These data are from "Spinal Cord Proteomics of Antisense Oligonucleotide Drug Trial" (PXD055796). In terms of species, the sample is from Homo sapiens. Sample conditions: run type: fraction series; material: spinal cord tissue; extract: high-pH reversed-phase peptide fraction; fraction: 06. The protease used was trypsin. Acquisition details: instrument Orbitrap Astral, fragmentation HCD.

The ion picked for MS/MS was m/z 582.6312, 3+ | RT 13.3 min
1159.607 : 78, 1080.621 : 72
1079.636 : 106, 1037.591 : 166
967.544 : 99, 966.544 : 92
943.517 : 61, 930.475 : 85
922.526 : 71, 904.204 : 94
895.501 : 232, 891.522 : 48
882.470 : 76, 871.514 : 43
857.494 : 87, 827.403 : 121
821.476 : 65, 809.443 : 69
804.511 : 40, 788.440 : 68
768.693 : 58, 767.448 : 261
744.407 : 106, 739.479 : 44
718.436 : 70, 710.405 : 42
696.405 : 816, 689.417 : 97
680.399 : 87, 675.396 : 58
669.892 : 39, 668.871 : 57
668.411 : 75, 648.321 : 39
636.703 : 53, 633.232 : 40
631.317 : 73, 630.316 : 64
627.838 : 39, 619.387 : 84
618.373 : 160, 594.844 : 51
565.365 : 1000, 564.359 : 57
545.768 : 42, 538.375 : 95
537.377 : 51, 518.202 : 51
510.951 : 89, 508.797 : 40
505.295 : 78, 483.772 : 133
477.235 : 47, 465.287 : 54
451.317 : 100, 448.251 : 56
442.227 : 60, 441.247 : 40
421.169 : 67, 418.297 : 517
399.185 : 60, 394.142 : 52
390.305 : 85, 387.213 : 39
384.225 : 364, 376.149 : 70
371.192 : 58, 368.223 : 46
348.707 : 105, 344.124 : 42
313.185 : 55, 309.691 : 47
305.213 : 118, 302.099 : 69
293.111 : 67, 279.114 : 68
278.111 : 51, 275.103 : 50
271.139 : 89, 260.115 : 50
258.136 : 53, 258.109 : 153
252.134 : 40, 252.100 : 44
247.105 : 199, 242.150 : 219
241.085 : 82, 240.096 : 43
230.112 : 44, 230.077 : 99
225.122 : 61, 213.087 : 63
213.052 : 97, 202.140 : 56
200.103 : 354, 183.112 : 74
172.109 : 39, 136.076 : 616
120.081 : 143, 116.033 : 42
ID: [+304.2071]-LFMAQALQEYNN
Assignment confidence: 0.99
Formula: C72[13C]7H121N17[15N]2O23S | Calculated monoisotopic mass: 1744.8779 Da | Precursor mass error: -3.5 ppm | Matched intensity: 49% | Cleavages seen: 8 of 11 | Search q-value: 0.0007 | From protein: Eukaryotic translation initiation factor 3 subunit H (EIF3H, O15372) | Measured neutral mass: 1744.872 Da | Order taken from the database: Q8-Y10
Peak identities:
* 116.033 = y1-NH3
* 120.081 = immonium F
* 136.076 = immonium Y
* 230.077 = y2-NH3
* 247.105 = y2
* 271.139 = int AQA
* 305.213 = tag ion
* 313.185 = int QAL
* 371.192 = int LQE
* 384.225 = int AQAL
* 390.305 = a1
* 418.297 = b1
* 421.169 = int QEY
* 441.247 = int QALQ
* 442.227 = int ALQE
* 537.377 = a2
* 565.365 = b2
* 668.411 = a3
* 696.405 = b3
* 767.448 = b4
* 895.501 = b5
* 966.544 = b6
* 967.544 = b6 isotope
* 1079.636 = b7